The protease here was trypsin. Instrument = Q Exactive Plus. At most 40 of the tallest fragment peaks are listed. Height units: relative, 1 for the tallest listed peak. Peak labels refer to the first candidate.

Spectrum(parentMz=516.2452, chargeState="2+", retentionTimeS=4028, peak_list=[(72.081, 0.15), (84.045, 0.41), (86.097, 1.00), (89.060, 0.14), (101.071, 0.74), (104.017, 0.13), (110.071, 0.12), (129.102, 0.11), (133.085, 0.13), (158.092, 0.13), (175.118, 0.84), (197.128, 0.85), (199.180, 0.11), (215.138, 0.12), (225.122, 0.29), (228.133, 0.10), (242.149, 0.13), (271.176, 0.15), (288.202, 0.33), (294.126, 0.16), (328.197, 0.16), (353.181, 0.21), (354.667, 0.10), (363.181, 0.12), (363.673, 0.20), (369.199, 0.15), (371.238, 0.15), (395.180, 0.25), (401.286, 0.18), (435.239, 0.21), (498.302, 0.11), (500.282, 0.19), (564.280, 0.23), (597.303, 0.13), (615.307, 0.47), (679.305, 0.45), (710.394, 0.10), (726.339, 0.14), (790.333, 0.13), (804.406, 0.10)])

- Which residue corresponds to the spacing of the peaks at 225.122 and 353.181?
  Spacing 128.059 -> glutamine (Q), residue mass 128.059.

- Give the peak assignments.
  - 84.045: a1
- 86.097: Imm-L/I
- 101.071: Imm-Q
- 158.092: y1-NH3
- 175.118: y1
- 197.128: a2
- 225.122: b2
- 242.149: internal LQ
- 271.176: y2-NH3
- 288.202: y2
- 353.181: b3
- 371.238: y3-CH4SO
- 395.180: y6-H2O 2+
- 435.239: y3
- 500.282: y4-CH4SO
- 564.280: y4
- 615.307: y5-CH4SO
- 679.305: y5
- 790.333: y6-NH3

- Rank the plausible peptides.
  (pyro)-QLQDEM(ox)LR
Confidence in the match: 99%
Alternative assignments: none

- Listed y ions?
  y1, y2, y3, y4 and y5.

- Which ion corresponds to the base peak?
  m/z 86.097 is Imm-L/I: the immonium ion of leucine or isoleucine.

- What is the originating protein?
  Prelamin-A/C (Lmna, P48678), residues 182 to 189.